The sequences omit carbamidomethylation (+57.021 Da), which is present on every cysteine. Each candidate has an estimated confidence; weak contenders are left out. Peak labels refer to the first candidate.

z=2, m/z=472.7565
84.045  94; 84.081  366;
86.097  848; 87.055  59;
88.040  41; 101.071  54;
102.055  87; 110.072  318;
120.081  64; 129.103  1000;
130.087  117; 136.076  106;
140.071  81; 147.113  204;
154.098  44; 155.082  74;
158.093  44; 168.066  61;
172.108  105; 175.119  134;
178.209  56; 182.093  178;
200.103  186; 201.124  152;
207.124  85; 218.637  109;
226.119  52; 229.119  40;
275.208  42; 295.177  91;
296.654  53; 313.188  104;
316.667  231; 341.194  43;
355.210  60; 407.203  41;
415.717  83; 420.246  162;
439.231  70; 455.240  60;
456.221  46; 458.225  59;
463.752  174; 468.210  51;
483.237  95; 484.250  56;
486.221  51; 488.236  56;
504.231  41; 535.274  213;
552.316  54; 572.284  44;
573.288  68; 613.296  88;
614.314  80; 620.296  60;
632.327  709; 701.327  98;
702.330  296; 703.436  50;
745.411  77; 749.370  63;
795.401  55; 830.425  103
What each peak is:
- 147.113: y1
- 420.246: y4
- 535.274: y5
- 632.327: y6
- 316.667: y6++
- 745.411: y7
- 200.103: b2
- 313.188: b3
- 129.103: y1-H2O
- 130.087: y1-NH3
- 614.314: y6-H2O
- 182.093: b2-H2O
- 295.177: b3-H2O
- 101.071: a1
- 172.108: a2
- 463.752: parent-H2O++
- 486.221: int. PN[Deamidated]SSV
- 84.045: immonium Q-NH3
- 84.081: immonium K-NH3
- 86.097: immonium L/I
Interpretation: QAIPN[Deamidated]SSVK (99%)
Mods: deamidation on N5
Molecular formula: C40H69N11O15
Calculated monoisotopic mass: 943.4975 Da
Share of listed intensity explained: 59%
Bonds covered: 5 of 8
Measured neutral mass: 943.498 Da

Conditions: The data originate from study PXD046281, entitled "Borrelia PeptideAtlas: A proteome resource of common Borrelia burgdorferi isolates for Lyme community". The biological material was derived from Borreliella burgdorferi. Sample conditions: run type: fraction series; strain: B31-5A4; extract: total proteome, high pH reversed-phase fractionation; fraction: fraction 6.